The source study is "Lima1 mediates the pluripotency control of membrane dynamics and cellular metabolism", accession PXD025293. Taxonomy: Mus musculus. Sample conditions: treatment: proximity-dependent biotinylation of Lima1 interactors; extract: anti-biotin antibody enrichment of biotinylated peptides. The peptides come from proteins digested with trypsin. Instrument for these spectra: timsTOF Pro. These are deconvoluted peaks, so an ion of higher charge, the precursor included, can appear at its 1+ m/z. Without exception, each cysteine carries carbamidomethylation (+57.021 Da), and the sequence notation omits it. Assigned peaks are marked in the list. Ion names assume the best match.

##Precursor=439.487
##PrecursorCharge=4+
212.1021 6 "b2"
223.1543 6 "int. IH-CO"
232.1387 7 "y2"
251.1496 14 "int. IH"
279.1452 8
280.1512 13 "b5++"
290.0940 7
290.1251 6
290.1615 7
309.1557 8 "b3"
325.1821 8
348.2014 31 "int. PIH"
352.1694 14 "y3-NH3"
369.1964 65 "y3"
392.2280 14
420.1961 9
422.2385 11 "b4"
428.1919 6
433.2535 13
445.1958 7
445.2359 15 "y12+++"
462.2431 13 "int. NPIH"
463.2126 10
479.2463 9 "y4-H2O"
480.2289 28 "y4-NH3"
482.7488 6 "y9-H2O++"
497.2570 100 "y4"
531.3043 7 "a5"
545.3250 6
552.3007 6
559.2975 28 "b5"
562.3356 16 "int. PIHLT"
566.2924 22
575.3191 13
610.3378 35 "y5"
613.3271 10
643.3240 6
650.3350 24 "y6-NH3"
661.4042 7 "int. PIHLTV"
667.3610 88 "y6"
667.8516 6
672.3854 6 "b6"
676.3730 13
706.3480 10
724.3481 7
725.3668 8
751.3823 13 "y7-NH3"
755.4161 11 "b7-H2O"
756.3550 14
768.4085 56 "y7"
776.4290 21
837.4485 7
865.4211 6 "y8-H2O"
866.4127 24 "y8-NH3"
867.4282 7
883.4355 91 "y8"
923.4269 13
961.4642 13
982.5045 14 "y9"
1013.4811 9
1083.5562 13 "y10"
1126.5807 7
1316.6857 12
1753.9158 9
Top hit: PNPIHLTVDTGLQHGR
Estimated probability: 99%
Mods: none
Elemental formula: C76H123N25O23
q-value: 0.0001
Peptide ends: one end was not made by the enzyme
Order not fixed by the main ion series: P1-N2, G15-R16